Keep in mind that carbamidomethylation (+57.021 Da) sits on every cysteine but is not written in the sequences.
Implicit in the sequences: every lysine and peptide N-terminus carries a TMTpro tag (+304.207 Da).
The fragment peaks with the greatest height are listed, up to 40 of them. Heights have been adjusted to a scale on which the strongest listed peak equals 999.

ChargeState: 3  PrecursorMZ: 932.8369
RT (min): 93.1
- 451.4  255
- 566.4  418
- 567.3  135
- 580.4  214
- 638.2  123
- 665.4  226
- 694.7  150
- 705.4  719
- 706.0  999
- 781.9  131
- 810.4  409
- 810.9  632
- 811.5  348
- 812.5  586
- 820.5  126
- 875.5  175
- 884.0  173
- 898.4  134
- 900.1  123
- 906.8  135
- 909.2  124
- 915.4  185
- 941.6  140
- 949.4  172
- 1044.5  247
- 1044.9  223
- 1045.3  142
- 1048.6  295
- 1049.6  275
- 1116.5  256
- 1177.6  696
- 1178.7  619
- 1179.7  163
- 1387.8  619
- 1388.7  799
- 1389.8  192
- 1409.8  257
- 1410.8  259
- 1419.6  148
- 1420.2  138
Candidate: ICEIEVEPLPGGSGIEFVDK [99%]
Molecular formula: C113[13C]14H204N24[15N]4O39S
Theoretical neutral mass: 2795.4912 Da
Precursor error: -0.8 ppm
Share of listed intensity explained: 53%
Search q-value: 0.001
Residues whose order the peaks leave open: I1-I4, P8-L9, P10-I15
Identified fragments:
- 451.4  255 "y1"
- 566.4  418 "y2"
- 567.3  135 "y2 13C"
- 580.4  214 "?"
- 638.2  123 "?"
- 665.4  226 "y3"
- 694.7  150 "?"
- 705.4  719 "y11++"
- 706.0  999 "?"
- 781.9  131 "?"
- 810.4  409 "?"
- 810.9  632 "y13++"
- 811.5  348 "?"
- 812.5  586 "y4"
- 820.5  126 "b4"
- 875.5  175 "?"
- 884.0  173 "?"
- 898.4  134 "?"
- 900.1  123 "?"
- 906.8  135 "?"
- 909.2  124 "?"
- 915.4  185 "?"
- 941.6  140 "y5"
- 949.4  172 "b5"
- 1044.5  247 "?"
- 1044.9  223 "?"
- 1045.3  142 "?"
- 1048.6  295 "b6"
- 1049.6  275 "?"
- 1116.5  256 "b18++"
- 1177.6  696 "b7"
- 1178.7  619 "b7 13C"
- 1179.7  163 "?"
- 1387.8  619 "b9"
- 1388.7  799 "?"
- 1389.8  192 "?"
- 1409.8  257 "y11"
- 1410.8  259 "y11 13C"
- 1419.6  148 "?"
- 1420.2  138 "?"

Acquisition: Species sampled: Streptomyces formicae. The sample: material: whole-cell biomass; medium: SFM agar; time: 5 days growth. Protein digestion was performed with trypsin. The peptide ions were fragmented by CID; the mass spectrometer was Orbitrap Eclipse. MS2 resolution: low (0.5 m/z tolerance).